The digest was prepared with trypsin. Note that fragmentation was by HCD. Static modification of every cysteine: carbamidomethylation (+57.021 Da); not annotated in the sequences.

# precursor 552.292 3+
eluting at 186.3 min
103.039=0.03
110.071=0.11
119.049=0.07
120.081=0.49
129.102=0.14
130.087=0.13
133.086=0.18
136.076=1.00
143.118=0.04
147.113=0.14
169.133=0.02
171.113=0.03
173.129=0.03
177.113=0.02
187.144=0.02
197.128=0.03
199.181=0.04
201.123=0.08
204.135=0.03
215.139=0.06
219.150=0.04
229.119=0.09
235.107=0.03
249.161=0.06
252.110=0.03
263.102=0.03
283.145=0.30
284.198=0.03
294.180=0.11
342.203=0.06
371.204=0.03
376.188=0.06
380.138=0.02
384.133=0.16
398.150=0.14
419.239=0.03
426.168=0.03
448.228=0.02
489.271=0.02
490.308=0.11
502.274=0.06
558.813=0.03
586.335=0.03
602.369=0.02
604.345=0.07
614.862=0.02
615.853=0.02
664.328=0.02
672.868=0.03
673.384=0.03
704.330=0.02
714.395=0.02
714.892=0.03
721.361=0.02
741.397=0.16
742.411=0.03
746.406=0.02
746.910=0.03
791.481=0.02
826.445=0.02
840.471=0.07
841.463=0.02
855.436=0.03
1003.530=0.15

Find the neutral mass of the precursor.
The neutral mass is 1653.854 Da, from (m/z − 1.00728) × 3.

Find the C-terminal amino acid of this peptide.
Residue: lysine (K).

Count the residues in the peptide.
Residues: 13.

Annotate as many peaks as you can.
{"110.071": "immonium H", "120.081": "immonium F", "129.102": "y1-H2O", "130.087": "y1-NH3", "136.076": "immonium Y", "147.113": "y1", "197.128": "y3 2+", "201.123": "int. DL-CO", "229.119": "int. DL", "235.107": "int. FD-CO", "252.110": "int. HN", "263.102": "int. FD", "283.145": "a2", "294.180": "y2", "342.203": "int. DLI", "371.204": "y6 2+", "376.188": "int. FDL", "426.168": "b3", "448.228": "int. VHNP", "489.271": "int. FDLI", "490.308": "y4", "502.274": "y8 2+", "558.813": "y9 2+", "604.345": "y5", "672.868": "y11 2+", "741.397": "y6", "746.406": "y12 2+", "746.910": "y12 2+ isotope", "840.471": "y7", "1003.530": "y8"}

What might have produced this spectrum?
YFDLIYVHNPVFK, almost certain

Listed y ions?
y1, y2, y3, y4, y5, y6, y7, y8, y9, y11 and y12.

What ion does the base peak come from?
m/z 136.076 represents immonium Y, namely the immonium ion of tyrosine.